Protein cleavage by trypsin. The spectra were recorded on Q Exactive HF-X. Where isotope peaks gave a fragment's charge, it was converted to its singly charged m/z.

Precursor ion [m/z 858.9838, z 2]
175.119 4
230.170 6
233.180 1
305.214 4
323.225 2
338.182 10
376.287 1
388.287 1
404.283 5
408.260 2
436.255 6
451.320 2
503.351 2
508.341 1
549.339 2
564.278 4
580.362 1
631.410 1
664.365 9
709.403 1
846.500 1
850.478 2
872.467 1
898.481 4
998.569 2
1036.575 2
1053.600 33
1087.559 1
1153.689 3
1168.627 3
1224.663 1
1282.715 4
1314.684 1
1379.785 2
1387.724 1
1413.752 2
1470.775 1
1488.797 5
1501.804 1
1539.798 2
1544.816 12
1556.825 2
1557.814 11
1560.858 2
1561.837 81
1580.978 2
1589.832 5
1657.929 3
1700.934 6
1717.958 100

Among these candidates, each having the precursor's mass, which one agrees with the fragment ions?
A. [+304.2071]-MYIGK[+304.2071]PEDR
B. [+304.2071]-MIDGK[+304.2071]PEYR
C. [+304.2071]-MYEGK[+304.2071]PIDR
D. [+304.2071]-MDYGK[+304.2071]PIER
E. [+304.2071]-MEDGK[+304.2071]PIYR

B
Matches among the b and y ions: 2 for A, 10 for B, 2 for C, 2 for D and 4 for E.

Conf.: very strong, 99%
Assigned peaks: 175.119 [y1], 305.214 [whole tag], 338.182 [y2], 408.260 [a1], 436.255 [b1], 549.339 [b2], 564.278 [y4], 664.365 [b3], 1036.575 [y6-NH3], 1053.600 [y6], 1153.689 [b5], 1168.627 [y7], 1379.785 [b7]